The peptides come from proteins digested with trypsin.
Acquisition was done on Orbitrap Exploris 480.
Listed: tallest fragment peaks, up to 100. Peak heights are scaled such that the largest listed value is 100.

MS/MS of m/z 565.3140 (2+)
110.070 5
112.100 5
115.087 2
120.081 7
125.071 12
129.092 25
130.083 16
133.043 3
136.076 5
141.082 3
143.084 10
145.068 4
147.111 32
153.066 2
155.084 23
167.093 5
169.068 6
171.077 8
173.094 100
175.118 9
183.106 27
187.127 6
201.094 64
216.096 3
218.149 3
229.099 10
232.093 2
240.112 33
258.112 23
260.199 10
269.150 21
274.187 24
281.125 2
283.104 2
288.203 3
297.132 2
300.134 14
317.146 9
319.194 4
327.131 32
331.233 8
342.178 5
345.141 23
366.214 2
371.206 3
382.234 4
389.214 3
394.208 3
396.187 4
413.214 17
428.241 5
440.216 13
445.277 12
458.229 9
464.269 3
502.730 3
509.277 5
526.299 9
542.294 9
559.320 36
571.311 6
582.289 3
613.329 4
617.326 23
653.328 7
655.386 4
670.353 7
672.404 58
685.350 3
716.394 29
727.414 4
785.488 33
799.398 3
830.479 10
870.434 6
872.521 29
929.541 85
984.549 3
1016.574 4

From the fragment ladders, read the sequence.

Precursor at m/z 565.3140 and 2+, hence neutral mass 1128.613 Da.

y series from the C-terminal end, starting value H2O + H+ (19.018):
y1 147.111: +128.093 = K
y2 260.199: +113.088 = L/I
y3 331.233: +71.034 = A
y4 445.277: +114.044 = N
y5 559.320: +114.043 = N
y6 672.404: +113.084 = L/I
y7 785.488: +113.084 = L/I
y8 872.521: +87.033 = S
y9 929.541: +57.020 = G
y10 1016.574: +87.033 = S
Final y -> MH+: 113.05 = S with the terminal +26.02

The b ions, taken from the N-terminus, build up from a proton (1.007):
b(n) 258.112: +257.105 = a mass that would fit A + W, or E + Q
b(n) 345.141: +87.029 = S
b(n) 458.229: +113.088 = L/I
b(n) 571.311: +113.082 = L/I
b(n) 685.350: +114.039 = N
b(n) 799.398: +114.048 = N
b(n) 870.434: +71.036 = A
From the last b ion to the whole peptide (MH+ - H2O): 241.18 = a mass that would fit K + L/I

With a calculated mass of 1128.614 Da, (+26)-SSGSLLNNAIK is the matched peptide. The mass differences alone cannot distinguish L from I.

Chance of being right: 90%
Labelled peaks: y1 at 147.111, y2 at 260.199, y3 at 331.233, y4 at 445.277, y5 at 559.320, y6 at 672.404, y7 at 785.488, y8 at 872.521, y9 at 929.541, y10 at 1016.574, b3 at 258.112, b4 at 345.141, b5 at 458.229, b6 at 571.311, b7 at 685.350, b8 at 799.398, b9 at 870.434, y5-NH3 at 542.294, y6-NH3 at 655.386, b4-H2O at 327.131, b5-H2O at 440.216, a2 at 173.094, a4 at 317.146, int. SGS at 232.093, int. LNN at 342.178, int. LNNA at 413.214